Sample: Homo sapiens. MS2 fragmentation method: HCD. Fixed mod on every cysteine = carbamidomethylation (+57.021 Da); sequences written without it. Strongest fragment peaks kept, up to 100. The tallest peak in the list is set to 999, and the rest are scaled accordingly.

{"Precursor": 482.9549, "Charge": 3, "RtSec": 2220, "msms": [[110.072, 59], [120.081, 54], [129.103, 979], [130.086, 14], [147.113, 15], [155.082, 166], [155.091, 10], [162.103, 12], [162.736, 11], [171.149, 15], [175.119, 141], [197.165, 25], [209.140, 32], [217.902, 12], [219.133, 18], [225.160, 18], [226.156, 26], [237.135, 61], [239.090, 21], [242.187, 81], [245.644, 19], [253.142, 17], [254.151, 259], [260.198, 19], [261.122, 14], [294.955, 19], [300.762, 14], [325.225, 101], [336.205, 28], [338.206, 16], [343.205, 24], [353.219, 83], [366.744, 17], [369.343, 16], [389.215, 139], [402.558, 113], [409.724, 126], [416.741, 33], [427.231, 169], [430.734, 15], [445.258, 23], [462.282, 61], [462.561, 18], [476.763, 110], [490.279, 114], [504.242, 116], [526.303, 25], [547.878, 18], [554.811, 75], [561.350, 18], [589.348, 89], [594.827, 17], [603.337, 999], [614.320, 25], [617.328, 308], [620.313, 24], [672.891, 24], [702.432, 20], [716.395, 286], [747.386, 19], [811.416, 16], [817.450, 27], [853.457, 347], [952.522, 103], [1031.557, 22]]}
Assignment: LKPGVVHVIDVDR
Posterior probability: 99%
Modifications: none
Cleavages seen: 11 of 12
Taxon: Homo sapiens
Stretches of unproven order: V11-D12
Matched peaks: 175.119 is y1; 389.215 is y3; 504.242 is y4; 617.328 is y5; 716.395 is y6; 853.457 is y7; 427.231 is y7^2; 952.522 is y8; 476.763 is y8^2; 526.303 is y9^2; 554.811 is y10^2; 603.337 is y11^2; 402.558 is y11^3; 445.258 is y12^3; 242.187 is b2; 594.827 is y11-NH3^2; 225.160 is b2-NH3; 155.082 is internal PG; 209.140 is internal VH-CO; 226.156 is internal KP; 237.135 is internal VH; 254.151 is internal PGV; 336.205 is internal VVH; 353.219 is internal PGVV; 490.279 is internal PGVVH; 589.348 is internal PGVVHV; 110.072 is immonium H